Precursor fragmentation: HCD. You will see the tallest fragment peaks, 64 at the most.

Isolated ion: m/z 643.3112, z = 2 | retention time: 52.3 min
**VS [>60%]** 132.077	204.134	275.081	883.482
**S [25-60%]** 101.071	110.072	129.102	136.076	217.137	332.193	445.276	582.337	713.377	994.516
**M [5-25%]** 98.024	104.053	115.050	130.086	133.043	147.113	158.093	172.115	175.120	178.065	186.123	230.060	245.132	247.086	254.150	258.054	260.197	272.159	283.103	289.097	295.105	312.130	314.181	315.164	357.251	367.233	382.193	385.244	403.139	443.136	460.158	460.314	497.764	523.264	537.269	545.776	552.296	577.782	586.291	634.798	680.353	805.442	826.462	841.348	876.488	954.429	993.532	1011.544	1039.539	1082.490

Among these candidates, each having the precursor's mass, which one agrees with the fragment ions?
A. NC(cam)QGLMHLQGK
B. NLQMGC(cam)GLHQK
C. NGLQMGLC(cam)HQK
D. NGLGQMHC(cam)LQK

Option: A; peptide: NC(cam)QGLMHLQGK. Matched b and y ions per candidate: 16 for A, 3 for B, 2 for C and 2 for D.

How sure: very high, 99%
Ions assigned: Imm-Q 101.071; Imm-M 104.053; Imm-H 110.072; y1-H2O 129.102; y1-NH3 130.086; Imm-C(cam) 133.043; y1 147.113; y2-H2O 186.123; y2 204.134; int LM-CO 217.137; int LM 245.132; a2 247.086; b2-NH3 258.054; b2 275.081; int C(cam)Q 289.097; y3-H2O 314.181; y3-NH3 315.164; y3 332.193; int LMH 382.193; b3 403.139; b4-NH3 443.136; y4 445.276; b4 460.158; y9-NH3^2 497.764; y10-NH3^2 577.782; y5 582.337; y10^2 586.291; prec-NH3^2 634.798; y6 713.377; y7 826.462; b7 841.348; y8 883.482; b8 954.429; y9-NH3 994.516; y9 1011.544; b9 1082.490